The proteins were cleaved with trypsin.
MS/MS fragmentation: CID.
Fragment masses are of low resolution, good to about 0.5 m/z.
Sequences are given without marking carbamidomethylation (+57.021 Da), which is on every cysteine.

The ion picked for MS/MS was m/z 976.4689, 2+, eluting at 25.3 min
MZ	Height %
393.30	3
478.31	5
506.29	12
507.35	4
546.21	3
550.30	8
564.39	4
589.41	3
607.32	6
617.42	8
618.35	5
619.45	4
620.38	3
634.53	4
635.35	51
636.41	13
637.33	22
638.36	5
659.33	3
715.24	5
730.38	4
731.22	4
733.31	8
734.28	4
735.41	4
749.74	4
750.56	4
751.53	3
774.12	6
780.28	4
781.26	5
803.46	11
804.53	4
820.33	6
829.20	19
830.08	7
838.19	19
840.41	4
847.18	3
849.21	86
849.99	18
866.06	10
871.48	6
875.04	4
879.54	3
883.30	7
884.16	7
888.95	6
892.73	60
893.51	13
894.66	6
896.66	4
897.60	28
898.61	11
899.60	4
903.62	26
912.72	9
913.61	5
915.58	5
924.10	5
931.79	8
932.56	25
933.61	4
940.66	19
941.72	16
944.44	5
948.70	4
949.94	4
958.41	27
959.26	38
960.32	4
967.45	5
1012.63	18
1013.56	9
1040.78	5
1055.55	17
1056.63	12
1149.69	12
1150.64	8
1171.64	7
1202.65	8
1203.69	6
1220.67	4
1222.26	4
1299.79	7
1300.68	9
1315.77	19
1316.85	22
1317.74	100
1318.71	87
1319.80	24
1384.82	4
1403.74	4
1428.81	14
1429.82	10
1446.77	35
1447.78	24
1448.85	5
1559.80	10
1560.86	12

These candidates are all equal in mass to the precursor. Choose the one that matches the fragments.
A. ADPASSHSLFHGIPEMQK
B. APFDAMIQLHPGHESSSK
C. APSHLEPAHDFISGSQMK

The answer is C. How many b and y ions does each candidate match? 8 for A, 5 for B and 26 for C.

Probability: 0.99
Annotated peaks: 393.30 b4 | 478.31 a5 | 506.29 b5 | 507.35 b5 isotope | 550.30 y5 | 617.42 b6-H2O | 635.35 b6 | 636.41 b6 isotope | 637.33 y6 | 638.36 y6 isotope | 803.46 b8 | 804.53 b8 isotope | 838.19 b16^2 | 849.21 y15^2 | 879.54 y8-H2O | 892.73 y16^2 | 897.60 y8 | 898.61 y8 isotope | 903.62 b17^2 | 940.66 b9 | 1012.63 y9 | 1013.56 y9 isotope | 1055.55 b10 | 1056.63 b10 isotope | 1149.69 y10 | 1150.64 y10 isotope | 1220.67 y11 | 1299.79 y12-H2O | 1300.68 y12-NH3 | 1315.77 b12 | 1317.74 y12 | 1318.71 y12 isotope | 1384.82 b13-H2O | 1428.81 y13-H2O | 1429.82 y13-H2O isotope | 1446.77 y13 | 1447.78 y13 isotope | 1559.80 y14 | 1560.86 y14 isotope